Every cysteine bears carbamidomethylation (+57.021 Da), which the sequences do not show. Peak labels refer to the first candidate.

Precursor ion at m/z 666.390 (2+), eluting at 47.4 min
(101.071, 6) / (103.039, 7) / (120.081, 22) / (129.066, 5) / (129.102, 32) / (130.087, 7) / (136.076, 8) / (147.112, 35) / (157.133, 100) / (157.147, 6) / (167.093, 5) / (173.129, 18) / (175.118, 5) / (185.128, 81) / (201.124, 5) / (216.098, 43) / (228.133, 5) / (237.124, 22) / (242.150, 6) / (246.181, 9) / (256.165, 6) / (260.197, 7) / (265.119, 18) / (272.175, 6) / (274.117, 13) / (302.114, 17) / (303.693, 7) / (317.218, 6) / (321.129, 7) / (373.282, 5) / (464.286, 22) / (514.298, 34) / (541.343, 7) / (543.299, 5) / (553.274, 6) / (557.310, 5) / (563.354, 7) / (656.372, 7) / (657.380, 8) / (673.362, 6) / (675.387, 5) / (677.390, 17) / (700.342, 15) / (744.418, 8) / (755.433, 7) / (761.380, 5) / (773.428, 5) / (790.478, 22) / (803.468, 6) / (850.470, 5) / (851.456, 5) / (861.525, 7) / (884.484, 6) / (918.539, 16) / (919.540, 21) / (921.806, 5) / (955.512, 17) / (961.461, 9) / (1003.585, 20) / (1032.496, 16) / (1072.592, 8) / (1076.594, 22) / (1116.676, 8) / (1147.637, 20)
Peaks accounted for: y1 (147.11); y2 (246.18); y3 (317.22); y4 (464.29); y5 (563.35); y6 (677.39); y7 (790.48); y8 (861.53); y9 (918.54); y12 (1147.64); b2 (185.13); b3 (256.17); y1-H2O (129.10); y1-NH3 (130.09); b10-H2O (850.47); b10-NH3 (851.46); a2 (157.13); p-H2O 2+ (657.38); int. AG-CO (101.07); int. AG (129.07); int. GTG (216.10); int. LN (228.13); int. LAG (242.15); immonium F (120.08)
Plausible peptides:
1) ALAGTGALNVFAVK: 99%
PTMs: none | Theoretical neutral mass: 1330.7609 Da | Intensity explained: 54% | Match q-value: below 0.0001 | Species: Amycolatopsis mediterranei | Observed mass: 1330.765 Da

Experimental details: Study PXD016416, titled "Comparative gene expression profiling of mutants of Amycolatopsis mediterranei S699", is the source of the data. Sample source (organism): Amycolatopsis mediterranei S699. Experimental condition: material: cells. The proteins had been digested by trypsin. For these measurements the instrument was Q Exactive.